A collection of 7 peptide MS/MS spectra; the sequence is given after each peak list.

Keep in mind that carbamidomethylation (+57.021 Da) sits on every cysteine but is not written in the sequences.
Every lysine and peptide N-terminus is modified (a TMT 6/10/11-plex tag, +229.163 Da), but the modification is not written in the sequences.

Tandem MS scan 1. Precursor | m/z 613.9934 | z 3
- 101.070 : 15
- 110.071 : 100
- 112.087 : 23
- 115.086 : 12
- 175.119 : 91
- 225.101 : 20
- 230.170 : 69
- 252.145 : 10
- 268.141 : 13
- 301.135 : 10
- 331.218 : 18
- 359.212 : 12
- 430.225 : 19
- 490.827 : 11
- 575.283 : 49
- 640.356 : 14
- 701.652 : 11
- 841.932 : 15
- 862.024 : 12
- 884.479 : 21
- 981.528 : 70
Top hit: ESEQRPPFSQLHR (confidence 0.99)
Source protein: Epithelial discoidin domain-containing receptor 1 (DDR1, Q08345); Order taken from the database: S2-E3, Q4-R5, P7-F8, S9-H12
Ion assignments: 101.070 is immonium Q | 110.071 is immonium H | 112.087 is immonium R-NH3 | 175.119 is y1+ | 230.170 is intact tag | 331.218 is a1+ | 359.212 is b1+ | 430.225 is b5++ | 575.283 is b3+ | 640.356 is y5+ | 884.479 is y7+ | 981.528 is y8+

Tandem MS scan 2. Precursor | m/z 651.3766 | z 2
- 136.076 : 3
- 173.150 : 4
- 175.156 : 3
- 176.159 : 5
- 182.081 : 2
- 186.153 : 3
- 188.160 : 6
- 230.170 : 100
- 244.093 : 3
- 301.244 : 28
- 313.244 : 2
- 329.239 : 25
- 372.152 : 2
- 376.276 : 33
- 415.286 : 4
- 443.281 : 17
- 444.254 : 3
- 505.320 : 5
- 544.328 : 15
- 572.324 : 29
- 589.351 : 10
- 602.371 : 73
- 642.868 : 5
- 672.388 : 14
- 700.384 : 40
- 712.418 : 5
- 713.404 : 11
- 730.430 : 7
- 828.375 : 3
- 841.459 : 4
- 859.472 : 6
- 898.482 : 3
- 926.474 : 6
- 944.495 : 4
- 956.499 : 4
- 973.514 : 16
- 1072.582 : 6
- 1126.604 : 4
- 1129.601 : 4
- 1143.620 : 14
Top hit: VNEQPEK (confidence 0.99)
Source protein: Tyrosine-protein kinase Mer (MERTK, Q12866); Order taken from the database: none
Ion assignments: 230.170 is intact tag | 244.093 is int NE | 301.244 is a1+ | 329.239 is b1+ | 372.152 is int NEQ | 376.276 is y1+ | 415.286 is a2+ | 443.281 is b2+ | 505.320 is y2+ | 544.328 is a3+ | 572.324 is b3+ | 602.371 is y3+ | 642.868 is p-NH3++ | 672.388 is a4+ | 700.384 is b4+ | 712.418 is y4-H2O+ | 713.404 is y4-NH3+ | 730.430 is y4+ | 841.459 is y5-H2O+ | 859.472 is y5+ | 898.482 is a6+ | 926.474 is b6+ | 973.514 is y6+

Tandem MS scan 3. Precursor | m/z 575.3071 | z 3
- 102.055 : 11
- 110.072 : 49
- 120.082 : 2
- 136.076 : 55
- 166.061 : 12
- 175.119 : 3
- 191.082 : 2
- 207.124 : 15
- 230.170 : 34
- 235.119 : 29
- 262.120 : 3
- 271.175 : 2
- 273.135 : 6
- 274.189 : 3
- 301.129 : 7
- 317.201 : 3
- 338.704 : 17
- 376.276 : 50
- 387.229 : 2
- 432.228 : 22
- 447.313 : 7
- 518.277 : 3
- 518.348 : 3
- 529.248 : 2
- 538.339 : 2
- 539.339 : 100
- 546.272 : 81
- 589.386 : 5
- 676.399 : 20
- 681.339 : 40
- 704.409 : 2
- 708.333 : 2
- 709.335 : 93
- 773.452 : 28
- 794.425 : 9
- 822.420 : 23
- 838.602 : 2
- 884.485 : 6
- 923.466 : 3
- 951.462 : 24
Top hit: SDNYIEPHYK (confidence 0.99)
Source protein: Protein FAM83B (FAM83B, Q5T0W9); Order taken from the database: none
Ion assignments: 102.055 is immonium E | 110.072 is immonium H | 136.076 is immonium Y | 207.124 is int PH-CO | 230.170 is intact tag | 235.119 is int PH | 273.135 is int HY-CO | 301.129 is int HY | 317.201 is b1+ | 338.704 is y3++ | 376.276 is y1+ | 387.229 is y4++ | 432.228 is b2+ | 518.277 is a3+ | 529.248 is b3-NH3+ | 539.339 is y2+ | 546.272 is b3+ | 676.399 is y3+ | 681.339 is a4+ | 709.335 is b4+ | 773.452 is y4+ | 794.425 is a5+ | 822.420 is b5+ | 884.485 is y5-H2O+ | 923.466 is a6+ | 951.462 is b6+

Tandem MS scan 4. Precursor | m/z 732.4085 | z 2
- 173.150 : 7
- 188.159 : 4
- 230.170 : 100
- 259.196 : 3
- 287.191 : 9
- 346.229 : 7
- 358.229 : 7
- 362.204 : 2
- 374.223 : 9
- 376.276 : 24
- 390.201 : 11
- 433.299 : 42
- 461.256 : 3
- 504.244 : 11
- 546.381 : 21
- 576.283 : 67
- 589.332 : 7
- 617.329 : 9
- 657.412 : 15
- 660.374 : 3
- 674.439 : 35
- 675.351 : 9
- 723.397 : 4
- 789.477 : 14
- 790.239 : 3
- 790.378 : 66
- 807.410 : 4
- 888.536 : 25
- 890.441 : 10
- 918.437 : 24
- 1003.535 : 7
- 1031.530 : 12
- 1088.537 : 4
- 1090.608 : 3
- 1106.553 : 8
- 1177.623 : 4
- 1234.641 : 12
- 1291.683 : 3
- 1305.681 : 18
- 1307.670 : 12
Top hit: GSSDVDQLGK (confidence 0.99)
Source protein: Cyclin-dependent kinase 6 (CDK6, Q00534); Order taken from the database: none
Ion assignments: 230.170 is intact tag | 259.196 is a1+ | 287.191 is b1+ | 346.229 is a2+ | 374.223 is b2+ | 376.276 is y1+ | 433.299 is y2+ | 461.256 is b3+ | 546.381 is y3+ | 576.283 is b4+ | 657.412 is y4-NH3+ | 674.439 is y4+ | 675.351 is b5+ | 723.397 is p-H2O++ | 790.378 is b6+ | 888.536 is y6+ | 890.441 is a7+ | 918.437 is b7+ | 1031.530 is b8+ | 1088.537 is b9+ | 1177.623 is y9+

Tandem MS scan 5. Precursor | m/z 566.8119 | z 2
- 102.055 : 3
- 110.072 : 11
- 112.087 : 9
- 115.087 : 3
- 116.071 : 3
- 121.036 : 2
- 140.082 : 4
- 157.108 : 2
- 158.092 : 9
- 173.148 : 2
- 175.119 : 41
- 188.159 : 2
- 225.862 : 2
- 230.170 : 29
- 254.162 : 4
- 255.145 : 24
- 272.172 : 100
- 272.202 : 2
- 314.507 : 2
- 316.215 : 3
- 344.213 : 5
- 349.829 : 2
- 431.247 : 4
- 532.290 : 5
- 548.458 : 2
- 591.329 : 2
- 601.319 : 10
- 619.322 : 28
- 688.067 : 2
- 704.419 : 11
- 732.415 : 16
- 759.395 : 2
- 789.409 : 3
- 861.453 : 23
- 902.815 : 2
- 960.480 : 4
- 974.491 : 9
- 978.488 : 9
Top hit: NSTSIEPR (confidence 0.99)
Source protein: Mitogen-activated protein kinase kinase kinase kinase 4 (MAP4K4, O95819); Order taken from the database: none
Ion assignments: 102.055 is immonium E | 112.087 is immonium R-NH3 | 157.108 is y1-H2O+ | 158.092 is y1-NH3+ | 175.119 is y1+ | 230.170 is intact tag | 254.162 is y2-H2O+ | 255.145 is y2-NH3+ | 272.172 is y2+ | 316.215 is a1+ | 344.213 is b1+ | 431.247 is b2+ | 532.290 is b3+ | 591.329 is a4+ | 601.319 is y5+ | 619.322 is b4+ | 732.415 is b5+ | 789.409 is y7+ | 861.453 is b6+

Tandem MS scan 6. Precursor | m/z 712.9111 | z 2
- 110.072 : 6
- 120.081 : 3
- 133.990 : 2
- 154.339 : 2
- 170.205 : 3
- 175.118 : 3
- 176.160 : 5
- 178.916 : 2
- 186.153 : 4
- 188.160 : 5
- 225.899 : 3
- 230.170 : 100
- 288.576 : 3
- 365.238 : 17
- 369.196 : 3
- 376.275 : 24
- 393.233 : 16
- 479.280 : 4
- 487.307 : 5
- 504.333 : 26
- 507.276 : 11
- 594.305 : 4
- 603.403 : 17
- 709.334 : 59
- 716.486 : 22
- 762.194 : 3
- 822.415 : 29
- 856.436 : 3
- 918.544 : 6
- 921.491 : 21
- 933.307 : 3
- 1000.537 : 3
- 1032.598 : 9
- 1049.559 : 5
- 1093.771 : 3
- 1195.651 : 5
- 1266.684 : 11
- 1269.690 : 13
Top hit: YNSDLVQK (confidence 0.99)
Source protein: Tyrosine-protein kinase BTK (BTK, Q06187); Order taken from the database: none
Ion assignments: 230.170 is intact tag | 365.238 is a1+ | 376.275 is y1+ | 393.233 is b1+ | 479.280 is a2+ | 487.307 is y2-NH3+ | 504.333 is y2+ | 507.276 is b2+ | 594.305 is b3+ | 603.403 is y3+ | 709.334 is b4+ | 716.486 is y4+ | 822.415 is b5+ | 918.544 is y6+ | 921.491 is b6+

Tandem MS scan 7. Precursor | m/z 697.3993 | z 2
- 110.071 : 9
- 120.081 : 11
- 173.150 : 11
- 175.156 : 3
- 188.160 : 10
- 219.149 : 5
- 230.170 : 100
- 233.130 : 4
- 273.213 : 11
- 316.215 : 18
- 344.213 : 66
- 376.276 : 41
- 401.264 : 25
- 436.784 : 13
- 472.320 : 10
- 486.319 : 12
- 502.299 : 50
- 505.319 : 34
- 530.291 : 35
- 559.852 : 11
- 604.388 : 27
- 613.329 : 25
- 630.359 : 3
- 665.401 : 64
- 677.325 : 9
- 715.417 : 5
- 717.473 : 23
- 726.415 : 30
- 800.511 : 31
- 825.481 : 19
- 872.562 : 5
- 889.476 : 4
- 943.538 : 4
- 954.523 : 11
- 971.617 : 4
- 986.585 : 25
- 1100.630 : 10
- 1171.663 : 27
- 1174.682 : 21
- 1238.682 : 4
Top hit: NWM(+15.99)LVEK (confidence 0.99)
Source protein: Adenosine kinase (ADK, P55263); Order taken from the database: none
Ion assignments: 230.170 is intact tag | 316.215 is a1+ | 344.213 is b1+ | 376.276 is y1+ | 502.299 is a2+ | 505.319 is y2+ | 530.291 is b2+ | 604.388 is y3+ | 613.329 is b3-CH4SO+ | 665.401 is p-CH4SO++ | 677.325 is b3+ | 717.473 is y4+ | 726.415 is b4-CH4SO+ | 800.511 is y5-CH4SO+ | 825.481 is b5-CH4SO+ | 889.476 is b5+ | 954.523 is b6-CH4SO+ | 986.585 is y6-CH4SO+

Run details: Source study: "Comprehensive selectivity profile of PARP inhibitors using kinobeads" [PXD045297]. The biological source of the sample is Homo sapiens. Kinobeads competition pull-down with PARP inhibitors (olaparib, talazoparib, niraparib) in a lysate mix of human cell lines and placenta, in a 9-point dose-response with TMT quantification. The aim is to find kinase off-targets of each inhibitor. Digestion: trypsin.